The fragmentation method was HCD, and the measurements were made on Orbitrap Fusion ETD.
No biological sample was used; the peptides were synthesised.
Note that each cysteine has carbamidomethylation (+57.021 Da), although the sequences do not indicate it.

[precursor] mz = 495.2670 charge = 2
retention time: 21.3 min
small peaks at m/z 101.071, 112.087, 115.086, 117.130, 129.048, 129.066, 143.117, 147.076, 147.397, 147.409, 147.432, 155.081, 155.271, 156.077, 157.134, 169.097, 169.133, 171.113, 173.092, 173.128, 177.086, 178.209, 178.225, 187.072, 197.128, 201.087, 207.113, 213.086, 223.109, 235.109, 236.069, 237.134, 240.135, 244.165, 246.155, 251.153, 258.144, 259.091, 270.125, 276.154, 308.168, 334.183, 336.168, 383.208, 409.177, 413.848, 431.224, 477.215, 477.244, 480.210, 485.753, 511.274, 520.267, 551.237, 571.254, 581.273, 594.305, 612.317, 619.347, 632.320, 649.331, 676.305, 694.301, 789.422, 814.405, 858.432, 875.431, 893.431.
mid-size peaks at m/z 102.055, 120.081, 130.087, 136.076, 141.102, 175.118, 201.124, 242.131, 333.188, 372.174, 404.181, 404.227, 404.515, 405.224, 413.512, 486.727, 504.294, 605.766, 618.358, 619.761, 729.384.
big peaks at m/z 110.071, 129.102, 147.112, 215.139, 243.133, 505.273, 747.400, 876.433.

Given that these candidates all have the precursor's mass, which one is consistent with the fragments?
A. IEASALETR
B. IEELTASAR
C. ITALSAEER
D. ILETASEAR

It is B, IEELTASAR.

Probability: 99%
Peak identities:
immonium E	102.06
immonium R-NH3	112.09
y1	175.12
a2	215.14
b2	243.13
y2	246.16
y3	333.19
b3	372.17
y4	404.23
y5	505.27
y6	618.36
y7-H2O	729.38
y7	747.40
y8-H2O	858.43
y8	876.43